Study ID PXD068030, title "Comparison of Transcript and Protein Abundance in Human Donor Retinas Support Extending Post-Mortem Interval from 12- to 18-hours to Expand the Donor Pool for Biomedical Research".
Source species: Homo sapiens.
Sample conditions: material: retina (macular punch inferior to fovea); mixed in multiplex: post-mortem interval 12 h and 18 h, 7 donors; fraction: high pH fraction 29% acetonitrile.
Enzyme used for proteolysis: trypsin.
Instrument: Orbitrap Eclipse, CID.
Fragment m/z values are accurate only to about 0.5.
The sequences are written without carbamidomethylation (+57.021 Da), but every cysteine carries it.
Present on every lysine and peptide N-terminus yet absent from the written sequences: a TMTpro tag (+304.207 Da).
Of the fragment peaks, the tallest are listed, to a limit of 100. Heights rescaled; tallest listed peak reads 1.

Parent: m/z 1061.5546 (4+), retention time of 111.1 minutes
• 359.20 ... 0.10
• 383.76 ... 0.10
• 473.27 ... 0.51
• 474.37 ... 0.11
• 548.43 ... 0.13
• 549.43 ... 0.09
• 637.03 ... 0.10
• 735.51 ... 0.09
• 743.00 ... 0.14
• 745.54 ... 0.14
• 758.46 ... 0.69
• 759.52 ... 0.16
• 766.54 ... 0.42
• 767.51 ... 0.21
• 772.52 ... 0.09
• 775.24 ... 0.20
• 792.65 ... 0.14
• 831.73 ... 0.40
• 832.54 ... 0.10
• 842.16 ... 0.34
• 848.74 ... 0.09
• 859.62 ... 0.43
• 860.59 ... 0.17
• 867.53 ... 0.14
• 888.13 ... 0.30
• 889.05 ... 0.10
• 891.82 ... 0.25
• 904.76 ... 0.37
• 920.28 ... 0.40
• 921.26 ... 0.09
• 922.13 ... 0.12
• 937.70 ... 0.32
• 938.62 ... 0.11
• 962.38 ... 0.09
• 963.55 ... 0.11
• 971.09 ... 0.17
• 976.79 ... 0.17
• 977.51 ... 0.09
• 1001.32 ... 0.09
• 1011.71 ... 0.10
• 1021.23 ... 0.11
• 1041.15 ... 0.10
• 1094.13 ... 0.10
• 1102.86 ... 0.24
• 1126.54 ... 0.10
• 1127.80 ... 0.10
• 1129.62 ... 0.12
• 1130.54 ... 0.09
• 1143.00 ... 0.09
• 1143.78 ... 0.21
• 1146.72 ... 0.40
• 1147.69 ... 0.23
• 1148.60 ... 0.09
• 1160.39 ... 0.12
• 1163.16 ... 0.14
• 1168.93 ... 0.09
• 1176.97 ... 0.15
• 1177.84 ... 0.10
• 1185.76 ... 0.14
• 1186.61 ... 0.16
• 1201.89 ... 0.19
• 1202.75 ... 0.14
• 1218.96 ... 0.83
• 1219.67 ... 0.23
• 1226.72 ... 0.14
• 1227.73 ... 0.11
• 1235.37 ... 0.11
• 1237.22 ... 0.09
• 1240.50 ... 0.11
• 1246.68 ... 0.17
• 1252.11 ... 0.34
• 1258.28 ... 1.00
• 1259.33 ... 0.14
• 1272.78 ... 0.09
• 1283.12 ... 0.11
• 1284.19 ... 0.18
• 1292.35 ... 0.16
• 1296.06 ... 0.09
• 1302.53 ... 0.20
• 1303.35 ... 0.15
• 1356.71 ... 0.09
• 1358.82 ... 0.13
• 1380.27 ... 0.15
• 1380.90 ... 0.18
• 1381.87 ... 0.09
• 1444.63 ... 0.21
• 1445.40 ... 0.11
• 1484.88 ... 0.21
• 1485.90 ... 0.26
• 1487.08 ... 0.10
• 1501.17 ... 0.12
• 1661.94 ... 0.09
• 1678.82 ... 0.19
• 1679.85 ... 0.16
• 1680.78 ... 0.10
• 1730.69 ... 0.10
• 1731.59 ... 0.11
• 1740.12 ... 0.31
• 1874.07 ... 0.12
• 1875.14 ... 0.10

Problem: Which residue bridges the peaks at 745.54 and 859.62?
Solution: They sit 114.08 apart, and that matches asparagine (N) (residue mass 114.04).

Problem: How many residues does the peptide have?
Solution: 36 residues.

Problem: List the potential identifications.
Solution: TLILNPDNSFEILVDQSVVNSGNLLNDM[Oxidation]TPPVNPSR
P(correct): 0.99

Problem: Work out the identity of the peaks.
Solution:
y3 359.20
y7 2+ 383.76
y4 473.27
y4 isotope 474.37
y13 2+ 735.51
b4 745.54
y7 766.54
y7 isotope 767.51
y14 2+ 792.65
b12 2+ or a5 831.73
b5 859.62
b5 isotope 860.59
y8 867.53
b13 2+ 888.13
b14 2+ 937.70
y18 2+ 971.09
y10 1129.62
y10 isotope 1130.54
b8 or y22 2+ 1185.76
b19 2+ 1201.89
y23 2+ 1235.37
b9 1272.78
b21 2+ 1302.53
y12 1356.71
b24 2+ 1444.63
b25 2+ 1501.17
b12 1661.94
b14 1874.07
b14 isotope 1875.14